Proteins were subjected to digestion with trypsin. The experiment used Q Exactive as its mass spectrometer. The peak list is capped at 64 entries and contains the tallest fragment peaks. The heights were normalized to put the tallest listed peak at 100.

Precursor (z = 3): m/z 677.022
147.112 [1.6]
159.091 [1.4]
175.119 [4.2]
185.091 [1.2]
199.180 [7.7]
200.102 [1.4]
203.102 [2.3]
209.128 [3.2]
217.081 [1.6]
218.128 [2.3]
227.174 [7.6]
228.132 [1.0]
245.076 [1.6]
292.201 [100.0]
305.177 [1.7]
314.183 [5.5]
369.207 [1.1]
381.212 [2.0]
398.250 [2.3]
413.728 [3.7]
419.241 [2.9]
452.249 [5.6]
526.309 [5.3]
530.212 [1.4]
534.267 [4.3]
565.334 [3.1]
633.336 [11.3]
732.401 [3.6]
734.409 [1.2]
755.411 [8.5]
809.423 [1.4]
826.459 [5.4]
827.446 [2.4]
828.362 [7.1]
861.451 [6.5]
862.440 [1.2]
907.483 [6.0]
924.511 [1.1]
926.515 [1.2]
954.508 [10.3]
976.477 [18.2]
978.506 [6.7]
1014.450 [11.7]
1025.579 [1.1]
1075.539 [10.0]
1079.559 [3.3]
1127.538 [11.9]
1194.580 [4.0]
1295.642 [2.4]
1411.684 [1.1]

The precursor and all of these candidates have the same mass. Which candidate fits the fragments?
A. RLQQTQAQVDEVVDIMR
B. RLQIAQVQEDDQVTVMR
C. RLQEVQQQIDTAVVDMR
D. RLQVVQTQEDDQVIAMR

The answer is A.

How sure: secure, 99%
Fragment annotation:
y1+ 175.12
b5-H2O++ 305.18
b5++ 314.18
b6-H2O++ 369.21
b3+ 398.25
b7++ 413.73
y3+ 419.24
b4+ 526.31
y4+ 534.27
y5+ 633.34
y6+ 732.40
b6+ 755.41
b7-NH3+ 809.42
b7+ 826.46
y7+ 861.45
b15++ 862.44
a8+ 926.52
b8+ 954.51
y8+ 976.48
y9+ 1075.54